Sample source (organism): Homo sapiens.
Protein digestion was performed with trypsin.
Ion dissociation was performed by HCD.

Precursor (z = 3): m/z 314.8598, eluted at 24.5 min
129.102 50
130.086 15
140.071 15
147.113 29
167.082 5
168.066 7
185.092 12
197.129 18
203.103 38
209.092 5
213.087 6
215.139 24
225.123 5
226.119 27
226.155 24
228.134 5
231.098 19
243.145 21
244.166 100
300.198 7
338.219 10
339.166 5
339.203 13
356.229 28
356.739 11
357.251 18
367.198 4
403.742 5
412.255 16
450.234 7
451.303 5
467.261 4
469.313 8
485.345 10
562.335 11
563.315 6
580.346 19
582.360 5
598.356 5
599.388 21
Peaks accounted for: y1 +K = 147.113, y2 +P = 244.166, y3 +L = 357.251, y4 +K = 485.345, y5 +N = 599.388, y5++ = 300.198, y6++ +L = 356.739, b2 +TE = 231.098, y1-H2O = 129.102, y1-NH3 = 130.086, y2-H2O = 226.155, y5-NH3 = 582.360, y7-H2O++ = 412.255, b2-H2O = 213.087, a2 = 203.103, int(LN) = 228.134, int(NK) = 243.145, int(LNK) = 356.229, int(LNKL) = 469.313
Possible sequences:
* TELNKLPK [0.99]
Mods: none
Calculated monoisotopic mass: 941.5546 Da
Taxon: Homo sapiens
Precursor neutral mass: 941.558 Da
Stretches of unproven order: T1-E2